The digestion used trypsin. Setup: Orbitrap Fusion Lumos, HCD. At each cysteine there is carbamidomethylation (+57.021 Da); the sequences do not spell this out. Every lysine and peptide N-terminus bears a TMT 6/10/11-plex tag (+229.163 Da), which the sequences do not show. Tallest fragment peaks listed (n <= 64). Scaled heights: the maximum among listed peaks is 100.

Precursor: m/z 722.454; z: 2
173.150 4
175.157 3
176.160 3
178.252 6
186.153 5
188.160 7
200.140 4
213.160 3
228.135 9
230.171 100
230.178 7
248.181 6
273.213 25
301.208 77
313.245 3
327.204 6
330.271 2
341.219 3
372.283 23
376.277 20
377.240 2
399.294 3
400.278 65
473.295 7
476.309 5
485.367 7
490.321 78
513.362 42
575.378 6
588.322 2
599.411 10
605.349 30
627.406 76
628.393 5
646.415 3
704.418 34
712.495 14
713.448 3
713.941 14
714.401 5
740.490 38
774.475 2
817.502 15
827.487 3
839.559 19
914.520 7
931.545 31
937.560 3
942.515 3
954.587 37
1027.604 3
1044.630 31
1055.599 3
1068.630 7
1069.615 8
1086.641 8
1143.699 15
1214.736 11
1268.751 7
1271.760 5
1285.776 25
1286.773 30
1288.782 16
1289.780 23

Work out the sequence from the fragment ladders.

The uncharged mass of the precursor at m/z 722.454 (2+) is 1442.893 Da.

Stepping through the y ions from the C-terminus, beginning from water plus a proton (19.018):
y1 376.277: +357.259 = K(+229.16)
y2 490.321: +114.044 = N
y3 605.349: +115.028 = D
y4 704.418: +99.069 = V
y5 817.502: +113.084 = L/I
y6 931.545: +114.043 = N
y7 1044.630: +113.085 = L/I
y8 1143.699: +99.069 = V
Gap between the last y ion and the whole peptide (MH+): 300.20 = A with the terminal +229.16

With a proton (1.007) as the starting point, the b ladder from the N-terminus reads:
b1 301.208: +300.201 = A with the terminal +229.16
b2 400.278: +99.070 = V
b3 513.362: +113.084 = L/I
b4 627.406: +114.044 = N
b5 740.490: +113.084 = L/I
b6 839.559: +99.069 = V
b7 954.587: +115.028 = D
b8 1068.630: +114.043 = N
Step from the last b ion to MH+ less water: 357.26 = K(+229.16)

So the match is AVLNIVDNK, and its mass works out to 1442.886 Da. These steps cannot tell L from I.

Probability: 99%
Identified fragments: 230.171 = tag ion | 490.321 = y2 | 301.208 = b1 | 627.406 = b4 | 400.278 = b2 | 513.362 = b3 | 740.490 = b5 | 954.587 = b7 | 704.418 = y4 | 931.545 = y6 | 1044.630 = y7 | 605.349 = y3 | 273.213 = a1 | 372.283 = a2 | 376.277 = y1 | 839.559 = b6 | 817.502 = y5 | 1143.699 = y8 | 712.495 = a5 | 713.941 = p-NH3(2+) | 599.411 = a4 | 228.135 = internal-LN | 485.367 = a3 | 473.295 = y2-NH3 | 1068.630 = b8 | 914.520 = y6-NH3 | 327.204 = internal-VLN | 200.140 = internal-LN-CO | 713.448 = p-H2O(2+) | 1027.604 = y7-NH3 | 937.560 = b7-NH3 | 341.219 = internal-LNI | 213.160 = internal-VL | 588.322 = y3-NH3